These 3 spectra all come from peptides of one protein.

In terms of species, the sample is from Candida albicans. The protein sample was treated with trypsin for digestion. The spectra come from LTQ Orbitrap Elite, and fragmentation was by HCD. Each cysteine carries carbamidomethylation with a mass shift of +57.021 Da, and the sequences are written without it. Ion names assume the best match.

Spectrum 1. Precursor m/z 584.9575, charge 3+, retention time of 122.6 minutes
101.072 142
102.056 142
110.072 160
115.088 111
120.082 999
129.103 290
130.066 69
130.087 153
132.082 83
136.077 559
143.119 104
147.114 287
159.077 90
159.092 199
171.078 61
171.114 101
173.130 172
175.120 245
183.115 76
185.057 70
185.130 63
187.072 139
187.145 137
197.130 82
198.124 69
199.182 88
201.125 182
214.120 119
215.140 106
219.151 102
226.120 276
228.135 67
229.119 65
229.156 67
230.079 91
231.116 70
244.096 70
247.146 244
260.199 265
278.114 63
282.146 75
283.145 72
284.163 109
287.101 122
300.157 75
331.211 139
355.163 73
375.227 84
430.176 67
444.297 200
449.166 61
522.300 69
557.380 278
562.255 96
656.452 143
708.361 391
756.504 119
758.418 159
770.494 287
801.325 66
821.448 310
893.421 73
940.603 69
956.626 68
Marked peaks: E immonium = 102.056, F immonium = 120.082, y1-H2O = 129.103, y1-NH3 = 130.087, y1 = 147.114, b2 = 214.120, y2 = 260.199, int. LGE-H2O = 282.146, int. LGE = 300.157, y3 = 375.227, int. GEFD = 449.166, y4 = 522.300, y6 = 708.361, b7-H2O = 801.325, y7 = 821.448
Putative peptide: VNCTENTLLGEFDLK
Confidence: 99%

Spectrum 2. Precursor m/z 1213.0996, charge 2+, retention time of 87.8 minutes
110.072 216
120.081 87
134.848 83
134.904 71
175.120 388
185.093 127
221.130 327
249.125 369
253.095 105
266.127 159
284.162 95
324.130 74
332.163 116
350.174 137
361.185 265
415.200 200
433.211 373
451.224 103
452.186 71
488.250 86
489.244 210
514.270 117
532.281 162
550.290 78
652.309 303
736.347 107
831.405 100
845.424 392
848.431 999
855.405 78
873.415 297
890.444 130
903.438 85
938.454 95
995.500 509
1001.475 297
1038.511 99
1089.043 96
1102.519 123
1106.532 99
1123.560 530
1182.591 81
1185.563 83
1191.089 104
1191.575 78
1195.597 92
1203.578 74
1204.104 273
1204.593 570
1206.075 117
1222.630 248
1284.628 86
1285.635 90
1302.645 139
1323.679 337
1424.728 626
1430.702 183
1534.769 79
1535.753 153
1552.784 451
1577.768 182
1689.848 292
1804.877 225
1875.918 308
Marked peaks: H immonium = 110.072, F immonium = 120.081, y1 = 175.120, a2 = 221.130, b2 = 249.125, int. DH = 253.095, int. HQ = 266.127, int. ADH = 324.130, b3-H2O = 332.163, b3 = 350.174, y3 = 361.185, b4-H2O = 433.211, b4 = 451.224, int. PVYQ = 488.250, y4 = 489.244, b5-H2O = 532.281, b5 = 550.290, y5 = 652.309, y7-NH3 = 831.405, y14²⁺ = 845.424, y7 = 848.431, b8-H2O = 855.405, b8 = 873.415, y16²⁺ = 938.454, y8 = 995.500, b9 = 1001.475, y18²⁺ = 1038.511, y19²⁺ = 1089.043, b10 = 1102.519, y9-NH3 = 1106.532, y9 = 1123.560, b11-H2O = 1185.563, b11 = 1203.578, parent-H2O²⁺ = 1204.104, parent-NH3²⁺ = 1204.593, y10 = 1222.630, b12-H2O = 1284.628, b12-H2O 13C = 1285.635, b12 = 1302.645, y11 = 1323.679, y12 = 1424.728, b13 = 1430.702, y13-H2O = 1534.769, y13-NH3 = 1535.753, y13 = 1552.784, b14 = 1577.768, y14 = 1689.848, y15 = 1804.877, y16 = 1875.918
Putative peptide: TFTTVADHQTTVQFPVYQGER
Confidence: 99%

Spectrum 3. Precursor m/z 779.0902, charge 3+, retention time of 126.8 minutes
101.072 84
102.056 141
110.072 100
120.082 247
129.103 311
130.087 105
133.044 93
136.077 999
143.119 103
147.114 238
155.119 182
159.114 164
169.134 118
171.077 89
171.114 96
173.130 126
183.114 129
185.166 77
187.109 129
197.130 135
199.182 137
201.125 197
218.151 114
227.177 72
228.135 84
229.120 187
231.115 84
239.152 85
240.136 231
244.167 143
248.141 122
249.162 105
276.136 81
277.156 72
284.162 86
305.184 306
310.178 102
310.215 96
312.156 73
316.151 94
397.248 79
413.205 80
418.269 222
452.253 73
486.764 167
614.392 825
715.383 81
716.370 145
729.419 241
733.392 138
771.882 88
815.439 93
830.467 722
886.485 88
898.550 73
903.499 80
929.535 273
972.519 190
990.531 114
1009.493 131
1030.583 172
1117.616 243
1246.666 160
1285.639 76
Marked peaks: a1 = 101.072, E immonium = 102.056, b2-H2O²⁺ = 120.082, y1-H2O = 129.103, y1-NH3 = 130.087, Y immonium = 136.077, int. VA-CO = 143.119, y1 = 147.114, int. SV-CO = 159.114, int. PV-CO = 169.134, int. VA = 171.114, int. SV = 187.109, int. PV = 197.130, y2-NH3 = 201.125, y2 = 218.151, int. VE = 229.120, b2-H2O = 239.152, b2-NH3 = 240.136, b5-NH3²⁺ = 277.156, y3 = 305.184, int. PVL = 310.215, int. DPV = 312.156, int. SVE = 316.151, int. PVLS = 397.248, int. VTDP = 413.205, y4 = 418.269, b8²⁺ = 452.253, b9-H2O²⁺ = 486.764, y6 = 614.392, b6-H2O = 715.383, b6-NH3 = 716.370, y7 = 729.419, b6 = 733.392, b7-NH3 = 815.439, y8 = 830.467, b8 = 903.499, y9 = 929.535, b9-H2O = 972.519, b9 = 990.531, y10 = 1030.583, y11 = 1117.616, y12 = 1246.666
Putative peptide: QKLEAYVASVESTVTDPVLSAK
Confidence: 99%

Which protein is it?
Hsp70 chaperone Ssb (SSB1, Q5A397).

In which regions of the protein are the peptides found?
TFTTVADHQTTVQFPVYQGER (431-451), VNCTENTLLGEFDLK (452-466), QKLEAYVASVESTVTDPVLSAK (544-565).

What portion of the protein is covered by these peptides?
They account for 58 of the protein's 613 residues (9%).